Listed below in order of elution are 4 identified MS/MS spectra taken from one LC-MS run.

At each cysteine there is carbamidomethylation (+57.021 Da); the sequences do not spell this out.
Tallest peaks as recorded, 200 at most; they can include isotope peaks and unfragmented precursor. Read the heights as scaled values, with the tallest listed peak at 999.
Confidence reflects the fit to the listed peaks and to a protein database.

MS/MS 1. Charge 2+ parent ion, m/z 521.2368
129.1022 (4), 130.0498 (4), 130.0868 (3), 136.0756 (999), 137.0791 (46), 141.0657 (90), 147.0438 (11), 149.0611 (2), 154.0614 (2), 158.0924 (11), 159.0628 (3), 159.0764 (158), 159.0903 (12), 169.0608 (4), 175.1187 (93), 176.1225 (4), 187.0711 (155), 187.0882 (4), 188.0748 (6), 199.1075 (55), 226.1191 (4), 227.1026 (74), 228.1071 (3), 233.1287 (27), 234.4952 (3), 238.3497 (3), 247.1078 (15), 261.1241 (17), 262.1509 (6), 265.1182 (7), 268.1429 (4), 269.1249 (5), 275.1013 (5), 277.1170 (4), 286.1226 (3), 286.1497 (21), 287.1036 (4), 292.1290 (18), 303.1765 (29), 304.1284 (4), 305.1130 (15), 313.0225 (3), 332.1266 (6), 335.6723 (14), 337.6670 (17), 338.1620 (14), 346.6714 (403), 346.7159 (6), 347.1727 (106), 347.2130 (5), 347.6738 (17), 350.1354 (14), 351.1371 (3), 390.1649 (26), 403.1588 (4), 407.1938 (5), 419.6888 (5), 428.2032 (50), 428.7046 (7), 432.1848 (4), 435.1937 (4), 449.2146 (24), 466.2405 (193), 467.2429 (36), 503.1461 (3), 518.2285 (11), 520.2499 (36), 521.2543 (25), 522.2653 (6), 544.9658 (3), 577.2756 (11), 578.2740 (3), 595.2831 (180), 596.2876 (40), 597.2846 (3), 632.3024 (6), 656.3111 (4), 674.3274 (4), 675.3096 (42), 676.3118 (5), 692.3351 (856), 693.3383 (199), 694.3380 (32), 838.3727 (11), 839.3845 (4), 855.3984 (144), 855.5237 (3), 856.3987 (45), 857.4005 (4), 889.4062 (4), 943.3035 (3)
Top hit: GEYPEYQR
Confidence in the match: confident, 99%
Other candidates: -
PTMs: none; Bond coverage: 6 of 7; Protein's organism: Homo sapiens
Peak annotations:
mz,ion
136.0756,immonium Y
137.0791,immonium Y+i
158.0924,y1-17
159.0764,a2
169.0608,b2-18
175.1187,y1
176.1225,y1+i
187.0711,b2
188.0748,b2+i
199.1075,int. PE-28
227.1026,int. PE
228.1071,int. PE+i
233.1287,int. YP-28
261.1241,int. YP
286.1497,y2-17
292.1290,int. YQ
303.1765,y2
332.1266,b3-18
337.6670,y5-18(2+)
338.1620,y5-17(2+)
346.6714,y5(2+)
347.1727,y5(2+)+i
347.6738,y5(2+)+2i
350.1354,b3
351.1371,b3+i
390.1649,int. EYP
419.6888,y6-17(2+)
428.2032,y6(2+)
428.7046,y6(2+)+i
449.2146,y3-17
466.2405,y3
467.2429,y3+i
577.2756,y4-18
578.2740,y4-18+i
595.2831,y4
596.2876,y4+i
674.3274,y5-18
675.3096,y5-17
676.3118,y5-17+i
692.3351,y5
693.3383,y5+i
694.3380,y5+2i
838.3727,y6-17
855.3984,y6
856.3987,y6+i
857.4005,y6+2i

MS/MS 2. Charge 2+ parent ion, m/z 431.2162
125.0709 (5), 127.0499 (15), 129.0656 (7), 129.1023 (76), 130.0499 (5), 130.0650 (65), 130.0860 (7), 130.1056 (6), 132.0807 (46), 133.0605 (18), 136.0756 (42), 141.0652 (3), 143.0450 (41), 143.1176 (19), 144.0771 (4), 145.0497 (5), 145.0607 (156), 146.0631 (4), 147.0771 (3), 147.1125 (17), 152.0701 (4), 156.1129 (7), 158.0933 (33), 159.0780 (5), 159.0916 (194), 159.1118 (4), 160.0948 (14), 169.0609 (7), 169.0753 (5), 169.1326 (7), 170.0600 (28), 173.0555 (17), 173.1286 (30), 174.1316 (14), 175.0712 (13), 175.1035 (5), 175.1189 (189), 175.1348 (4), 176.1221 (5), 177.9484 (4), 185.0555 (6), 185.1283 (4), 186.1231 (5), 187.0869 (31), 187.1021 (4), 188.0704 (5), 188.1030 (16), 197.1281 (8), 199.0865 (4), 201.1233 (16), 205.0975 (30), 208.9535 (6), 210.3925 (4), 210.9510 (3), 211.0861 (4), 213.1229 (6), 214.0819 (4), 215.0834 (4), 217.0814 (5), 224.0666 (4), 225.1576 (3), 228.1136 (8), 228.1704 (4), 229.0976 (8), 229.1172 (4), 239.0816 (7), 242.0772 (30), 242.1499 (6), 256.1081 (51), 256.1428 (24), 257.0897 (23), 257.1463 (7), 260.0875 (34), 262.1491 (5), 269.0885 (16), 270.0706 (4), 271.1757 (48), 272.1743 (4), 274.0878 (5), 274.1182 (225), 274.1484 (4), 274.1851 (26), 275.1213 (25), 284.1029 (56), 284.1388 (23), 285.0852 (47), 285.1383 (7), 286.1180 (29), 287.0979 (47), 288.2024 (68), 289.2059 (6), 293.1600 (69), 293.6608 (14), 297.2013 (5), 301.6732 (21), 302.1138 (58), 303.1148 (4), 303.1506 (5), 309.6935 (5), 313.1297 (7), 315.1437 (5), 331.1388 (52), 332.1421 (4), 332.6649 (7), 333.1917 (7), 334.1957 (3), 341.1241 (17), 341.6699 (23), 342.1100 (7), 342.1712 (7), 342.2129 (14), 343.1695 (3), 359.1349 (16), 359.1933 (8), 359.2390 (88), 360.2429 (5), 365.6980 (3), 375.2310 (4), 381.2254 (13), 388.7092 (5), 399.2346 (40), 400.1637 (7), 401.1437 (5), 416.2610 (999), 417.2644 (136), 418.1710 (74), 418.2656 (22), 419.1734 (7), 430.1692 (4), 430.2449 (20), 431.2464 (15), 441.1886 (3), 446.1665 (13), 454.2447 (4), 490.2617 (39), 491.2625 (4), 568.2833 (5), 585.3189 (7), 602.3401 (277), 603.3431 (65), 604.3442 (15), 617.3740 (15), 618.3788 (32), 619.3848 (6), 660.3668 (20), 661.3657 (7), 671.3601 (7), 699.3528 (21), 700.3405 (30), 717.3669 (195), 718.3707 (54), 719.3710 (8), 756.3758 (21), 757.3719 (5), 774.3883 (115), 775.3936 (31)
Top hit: SGN(+0.98)WGALR
Confidence in the match: confident, 99%
Other candidates: -
PTMs: deamidation on N3; Bond coverage: 7 of 7; Protein's organism: Homo sapiens
Peak annotations:
mz,ion
127.0499,b2-18
129.0656,int. GA
145.0607,b2
146.0631,b2+i
158.0933,y1-17
159.0916,immonium W
160.0948,immonium W+i
173.0555,int. GN(+0.98)
175.1189,y1
176.1221,y1+i
185.1283,int. AL
242.0772,b3-18
242.1499,int. GAL
260.0875,b3
271.1757,y2-17
274.1182,int. N(+0.98)W-28
275.1213,int. N(+0.98)W-28+i
288.2024,y2
289.2059,y2+i
293.1600,y5-17(2+)
293.6608,y5-17(2+)+i
301.6732,y5(2+)
302.1138,int. N(+0.98)W
303.1148,int. N(+0.98)W+i
315.1437,int. WGA
342.2129,y3-17
359.1349,int. GN(+0.98)W
359.2390,y3
360.2429,y3+i
399.2346,y4-17
416.2610,y4
417.2644,y4+i
418.1710,a4
418.2656,y4+2i
419.1734,a4+i
430.1692,int. N(+0.98)WGA
446.1665,b4
585.3189,y5-17
602.3401,y5
603.3431,y5+i
604.3442,y5+2i
700.3405,y6-17
717.3669,y6
718.3707,y6+i
719.3710,y6+2i
774.3883,y7
775.3936,y7+i

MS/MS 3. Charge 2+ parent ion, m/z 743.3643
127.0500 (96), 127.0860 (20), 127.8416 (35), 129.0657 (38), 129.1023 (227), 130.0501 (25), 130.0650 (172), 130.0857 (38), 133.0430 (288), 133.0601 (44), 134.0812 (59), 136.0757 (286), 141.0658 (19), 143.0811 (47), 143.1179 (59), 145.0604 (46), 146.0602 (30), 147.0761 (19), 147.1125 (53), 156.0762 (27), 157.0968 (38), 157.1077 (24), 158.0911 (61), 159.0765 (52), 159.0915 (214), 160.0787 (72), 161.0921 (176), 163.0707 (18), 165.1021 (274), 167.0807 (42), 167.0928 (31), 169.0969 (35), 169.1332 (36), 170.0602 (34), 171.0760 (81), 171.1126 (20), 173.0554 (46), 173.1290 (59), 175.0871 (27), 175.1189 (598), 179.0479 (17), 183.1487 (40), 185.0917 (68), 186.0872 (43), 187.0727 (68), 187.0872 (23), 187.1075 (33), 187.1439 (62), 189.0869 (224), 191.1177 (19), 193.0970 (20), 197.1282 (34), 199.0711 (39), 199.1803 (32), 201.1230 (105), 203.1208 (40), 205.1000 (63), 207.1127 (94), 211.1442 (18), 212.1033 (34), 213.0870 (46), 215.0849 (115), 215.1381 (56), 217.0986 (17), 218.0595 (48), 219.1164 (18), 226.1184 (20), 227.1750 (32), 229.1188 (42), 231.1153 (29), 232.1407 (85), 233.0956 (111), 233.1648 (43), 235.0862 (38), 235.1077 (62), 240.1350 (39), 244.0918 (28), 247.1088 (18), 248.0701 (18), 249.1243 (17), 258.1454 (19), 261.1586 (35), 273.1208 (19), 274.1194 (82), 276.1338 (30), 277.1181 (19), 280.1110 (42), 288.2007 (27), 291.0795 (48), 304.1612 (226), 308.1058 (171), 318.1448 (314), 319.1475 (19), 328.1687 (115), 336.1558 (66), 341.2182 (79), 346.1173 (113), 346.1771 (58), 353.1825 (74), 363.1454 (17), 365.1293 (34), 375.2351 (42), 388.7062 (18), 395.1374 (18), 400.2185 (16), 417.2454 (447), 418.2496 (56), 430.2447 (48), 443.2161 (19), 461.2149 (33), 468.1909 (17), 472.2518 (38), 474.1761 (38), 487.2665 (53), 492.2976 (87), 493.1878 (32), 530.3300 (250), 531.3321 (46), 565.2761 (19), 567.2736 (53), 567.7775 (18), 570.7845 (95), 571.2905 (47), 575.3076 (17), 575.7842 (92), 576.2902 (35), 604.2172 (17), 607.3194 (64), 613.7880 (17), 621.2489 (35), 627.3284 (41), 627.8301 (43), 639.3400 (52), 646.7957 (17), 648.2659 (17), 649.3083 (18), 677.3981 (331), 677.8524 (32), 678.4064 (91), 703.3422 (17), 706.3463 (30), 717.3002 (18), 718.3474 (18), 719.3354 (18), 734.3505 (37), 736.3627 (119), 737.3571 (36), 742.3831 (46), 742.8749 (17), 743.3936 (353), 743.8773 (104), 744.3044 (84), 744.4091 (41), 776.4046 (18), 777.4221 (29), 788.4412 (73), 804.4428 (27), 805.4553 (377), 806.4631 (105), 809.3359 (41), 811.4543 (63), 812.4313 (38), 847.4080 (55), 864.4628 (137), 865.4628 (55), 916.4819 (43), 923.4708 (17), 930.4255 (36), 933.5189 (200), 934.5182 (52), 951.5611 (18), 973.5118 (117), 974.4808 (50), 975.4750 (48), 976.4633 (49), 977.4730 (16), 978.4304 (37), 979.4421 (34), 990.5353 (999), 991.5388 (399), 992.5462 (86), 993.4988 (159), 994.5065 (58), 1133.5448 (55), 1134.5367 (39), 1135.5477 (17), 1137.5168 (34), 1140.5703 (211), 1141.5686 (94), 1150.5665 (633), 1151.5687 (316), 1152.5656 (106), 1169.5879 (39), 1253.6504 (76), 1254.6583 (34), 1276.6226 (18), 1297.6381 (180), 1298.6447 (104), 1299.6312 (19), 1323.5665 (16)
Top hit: TSFCGQQFILER
Confidence in the match: confident, 99%
Other candidates: -
PTMs: only the fixed ones; Bond coverage: 10 of 11; Protein's organism: Homo sapiens
Peak annotations:
mz,ion
133.0430,immonium C(cam)
157.1077,y1-18
158.0911,y1-17
161.0921,a2
171.0760,b2-18
175.1189,y1
186.0872,int. GQ
189.0869,b2
199.1803,int. IL-28
207.1127,int. SF-28
217.0986,int. SF-18
218.0595,int. CG
227.1750,int. IL
233.1648,int. FI-28
235.1077,int. SF
261.1586,int. FI
276.1338,int. QF
280.1110,int. FC-28
304.1612,y2
308.1058,int. FC
318.1448,b3-18
319.1475,b3-18+i
336.1558,b3
346.1173,int. CGQ
365.1293,int. FCG
395.1374,int. SFC
400.2185,y3-17
417.2454,y3
418.2496,y3+i
461.2149,int. GQQF
474.1761,int. CGQQ
493.1878,int. FCGQ
530.3300,y4
531.3321,y4+i
567.2736,y9-17(2+)
567.7775,y9-17(2+)+i
575.7842,y9(2+)
576.2902,y9(2+)+i
677.3981,y5
678.4064,y5+i
734.3505,precursor-18(2+)
805.4553,y6
806.4631,y6+i
916.4819,y7-17
933.5189,y7
934.5182,y7+i
973.5118,y8-17
990.5353,y8
991.5388,y8+i
992.5462,y8+2i
1133.5448,y9-17
1150.5665,y9
1151.5687,y9+i
1152.5656,y9+2i
1297.6381,y10
1298.6447,y10+i

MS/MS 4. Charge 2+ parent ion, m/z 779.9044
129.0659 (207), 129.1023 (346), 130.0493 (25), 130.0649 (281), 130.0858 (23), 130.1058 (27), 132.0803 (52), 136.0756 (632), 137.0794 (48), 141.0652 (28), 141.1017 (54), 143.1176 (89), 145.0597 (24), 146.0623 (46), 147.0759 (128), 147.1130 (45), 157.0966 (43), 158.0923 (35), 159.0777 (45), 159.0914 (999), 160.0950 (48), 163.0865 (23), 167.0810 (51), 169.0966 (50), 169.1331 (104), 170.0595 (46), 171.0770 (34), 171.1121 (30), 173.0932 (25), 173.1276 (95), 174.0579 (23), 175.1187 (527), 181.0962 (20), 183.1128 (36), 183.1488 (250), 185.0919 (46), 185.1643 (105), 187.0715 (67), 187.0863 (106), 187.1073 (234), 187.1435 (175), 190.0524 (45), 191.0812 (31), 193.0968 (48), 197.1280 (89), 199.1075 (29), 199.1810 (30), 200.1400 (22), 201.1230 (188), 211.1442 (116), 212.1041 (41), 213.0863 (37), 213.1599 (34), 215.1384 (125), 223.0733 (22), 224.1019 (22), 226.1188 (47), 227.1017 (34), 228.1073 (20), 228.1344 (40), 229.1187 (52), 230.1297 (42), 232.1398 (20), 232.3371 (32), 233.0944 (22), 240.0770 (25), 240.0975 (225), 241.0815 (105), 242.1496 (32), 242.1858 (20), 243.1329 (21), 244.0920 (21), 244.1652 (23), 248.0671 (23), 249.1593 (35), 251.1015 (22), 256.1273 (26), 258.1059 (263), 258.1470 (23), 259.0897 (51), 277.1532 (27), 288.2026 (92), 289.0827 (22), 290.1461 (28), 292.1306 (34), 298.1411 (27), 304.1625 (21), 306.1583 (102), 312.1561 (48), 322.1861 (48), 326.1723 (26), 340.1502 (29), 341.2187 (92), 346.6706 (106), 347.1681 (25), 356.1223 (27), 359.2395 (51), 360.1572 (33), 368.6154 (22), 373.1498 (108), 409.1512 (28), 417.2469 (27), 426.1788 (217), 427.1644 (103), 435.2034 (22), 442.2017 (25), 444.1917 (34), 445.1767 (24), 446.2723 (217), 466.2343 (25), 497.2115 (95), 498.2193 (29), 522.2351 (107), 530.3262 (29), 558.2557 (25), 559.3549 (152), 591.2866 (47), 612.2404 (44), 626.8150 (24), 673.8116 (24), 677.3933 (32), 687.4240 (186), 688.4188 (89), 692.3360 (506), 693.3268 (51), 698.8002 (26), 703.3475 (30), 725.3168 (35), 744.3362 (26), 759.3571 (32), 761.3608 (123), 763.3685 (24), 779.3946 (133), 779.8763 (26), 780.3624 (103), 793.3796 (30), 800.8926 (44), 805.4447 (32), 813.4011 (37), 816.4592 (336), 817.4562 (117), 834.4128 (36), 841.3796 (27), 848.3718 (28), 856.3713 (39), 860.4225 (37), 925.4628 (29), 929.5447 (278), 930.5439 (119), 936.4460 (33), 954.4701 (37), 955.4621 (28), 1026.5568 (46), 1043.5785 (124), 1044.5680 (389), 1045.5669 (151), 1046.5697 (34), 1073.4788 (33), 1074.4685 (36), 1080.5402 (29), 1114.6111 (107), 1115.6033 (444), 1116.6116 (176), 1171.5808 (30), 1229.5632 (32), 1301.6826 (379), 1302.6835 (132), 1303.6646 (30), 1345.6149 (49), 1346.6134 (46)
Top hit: EQWAN(+0.98)LEQLSAIR
Confidence in the match: confident, 99%
Other candidates: -
PTMs: deamidation on N5; Bond coverage: 10 of 12; Protein's organism: Homo sapiens
Peak annotations:
mz,ion
141.0652,int. SA-18
158.0923,y1-17
159.0777,int. SA
159.0914,immonium W
160.0950,immonium W+i
173.1276,int. LS-28
175.1187,y1
183.1128,int. LS-18
187.0715,int. AN(+0.98)
201.1230,int. LS
215.1384,int. LE-28
229.1187,int. N(+0.98)L
240.0975,b2-18
241.0815,b2-17
242.1496,int. QL
243.1329,int. LE
258.1059,b2
288.2026,y2
359.2395,y3
373.1498,int. WAN(+0.98)
426.1788,b3-18
427.1644,b3-17
444.1917,b3
446.2723,y4
497.2115,b4-18
498.2193,b4-18+i
559.3549,y5
612.2404,b5-18
816.4592,y7
817.4562,y7+i
929.5447,y8
930.5439,y8+i
1026.5568,y9-18
1044.5680,y9
1045.5669,y9+i
1046.5697,y9+2i
1115.6033,y10
1116.6116,y10+i
1301.6826,y11
1302.6835,y11+i

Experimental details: Origin (species): Homo sapiens. The sample was digested using trypsin. MS instrument: Q Exactive | fragmentation: HCD.